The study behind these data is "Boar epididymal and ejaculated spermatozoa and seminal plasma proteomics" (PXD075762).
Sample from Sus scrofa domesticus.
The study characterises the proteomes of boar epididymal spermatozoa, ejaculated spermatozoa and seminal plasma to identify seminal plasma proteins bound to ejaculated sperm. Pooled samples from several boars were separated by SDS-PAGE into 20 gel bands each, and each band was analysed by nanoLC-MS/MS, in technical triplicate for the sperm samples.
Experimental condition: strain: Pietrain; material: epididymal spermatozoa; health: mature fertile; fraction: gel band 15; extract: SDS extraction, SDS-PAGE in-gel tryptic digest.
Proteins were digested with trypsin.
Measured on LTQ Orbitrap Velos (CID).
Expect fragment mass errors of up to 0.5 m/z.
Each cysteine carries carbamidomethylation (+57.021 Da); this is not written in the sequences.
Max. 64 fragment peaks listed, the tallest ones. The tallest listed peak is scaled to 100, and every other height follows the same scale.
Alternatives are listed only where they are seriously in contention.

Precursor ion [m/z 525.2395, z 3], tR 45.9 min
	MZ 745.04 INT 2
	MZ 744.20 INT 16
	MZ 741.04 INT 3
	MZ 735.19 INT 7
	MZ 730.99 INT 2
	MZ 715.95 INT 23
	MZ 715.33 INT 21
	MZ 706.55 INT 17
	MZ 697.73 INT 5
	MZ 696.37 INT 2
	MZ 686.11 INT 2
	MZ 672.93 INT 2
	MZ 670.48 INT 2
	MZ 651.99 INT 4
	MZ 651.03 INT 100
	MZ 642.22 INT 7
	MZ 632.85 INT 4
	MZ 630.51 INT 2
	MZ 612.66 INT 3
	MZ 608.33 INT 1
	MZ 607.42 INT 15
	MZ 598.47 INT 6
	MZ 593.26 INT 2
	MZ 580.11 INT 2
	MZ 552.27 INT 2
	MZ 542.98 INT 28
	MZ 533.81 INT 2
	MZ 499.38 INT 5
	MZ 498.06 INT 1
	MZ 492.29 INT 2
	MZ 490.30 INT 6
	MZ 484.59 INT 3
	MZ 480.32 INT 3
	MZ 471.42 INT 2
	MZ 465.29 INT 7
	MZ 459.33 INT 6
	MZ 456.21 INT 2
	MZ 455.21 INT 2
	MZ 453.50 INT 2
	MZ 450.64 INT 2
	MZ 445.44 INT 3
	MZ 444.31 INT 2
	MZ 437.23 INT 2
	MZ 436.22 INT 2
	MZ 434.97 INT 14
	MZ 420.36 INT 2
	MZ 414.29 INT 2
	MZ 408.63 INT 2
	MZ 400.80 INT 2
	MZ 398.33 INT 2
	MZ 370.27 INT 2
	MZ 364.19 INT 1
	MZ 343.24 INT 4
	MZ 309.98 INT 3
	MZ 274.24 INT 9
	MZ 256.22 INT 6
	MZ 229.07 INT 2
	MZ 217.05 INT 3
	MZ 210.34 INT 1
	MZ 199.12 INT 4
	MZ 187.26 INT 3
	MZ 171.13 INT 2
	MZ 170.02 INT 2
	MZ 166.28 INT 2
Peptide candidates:
  SGESESEGFFWRR: 99%
Chemical formula: C69H96N20O23 | Monoisotopic mass: 1572.6957 Da | Precursor error: +0.6 ppm | Matched intensity: 59% | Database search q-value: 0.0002 | Measured neutral mass: 1572.697 Da
Explained peaks:
434.97 → y6(2+)
542.98 → y8(2+)
607.42 → y9(2+)
651.03 → y10(2+)
715.33 → y11(2+)
744.20 → y12(2+)
274.24 → b3
490.30 → b5
256.22 → b3-18
343.24 → b4-18
706.55 → b7 or y11-18(2+)